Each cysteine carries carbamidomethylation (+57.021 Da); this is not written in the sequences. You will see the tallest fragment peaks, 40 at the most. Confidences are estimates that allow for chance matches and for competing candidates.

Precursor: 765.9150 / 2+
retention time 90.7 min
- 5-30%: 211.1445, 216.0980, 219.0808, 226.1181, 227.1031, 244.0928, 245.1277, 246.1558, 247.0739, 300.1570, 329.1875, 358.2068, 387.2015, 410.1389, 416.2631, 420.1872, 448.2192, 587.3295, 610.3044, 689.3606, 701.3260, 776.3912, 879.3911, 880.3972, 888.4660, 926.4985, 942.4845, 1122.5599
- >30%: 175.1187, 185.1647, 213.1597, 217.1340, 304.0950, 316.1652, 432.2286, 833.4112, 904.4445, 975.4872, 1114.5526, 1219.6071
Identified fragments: 213.1597 b2, 1219.6071 y13, 833.4112 y9, 185.1647 a2, 975.4872 y11, 904.4445 y10, 217.1340 int. PF-28, 316.1652 int. PFA, 175.1187 y1, 1122.5599 y12, 245.1277 int. PF, 610.3044 y13(2+), 216.0980 int. AGS, 776.3912 y8, 416.2631 y4, 387.2015 int. PFAA, 246.1558 y2, 689.3606 y7
Candidate sequences: {"LVVPFAAGSGTDAVAR": 0.99}
Formula: C68H111N19O21; Precursor mass error: -3.1 ppm; Matched intensity: 63%; Protein match: Extra-cytoplasmic solute receptor (Bug) (bug, Q1LEV4); Location: 39-54; Measured neutral mass: 1529.815 Da; Stretches of unproven order: L1-V2, G10-D12, A13-V14

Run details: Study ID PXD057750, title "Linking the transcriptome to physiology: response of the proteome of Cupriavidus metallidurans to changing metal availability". Organism(s): Cupriavidus metallidurans CH34. The sample: medium: Tris-buffered mineral salt medium with sodium gluconate. Cleavage enzyme: trypsin. The measurements used Orbitrap Exploris 480 as the mass spectrometer and HCD for fragmentation.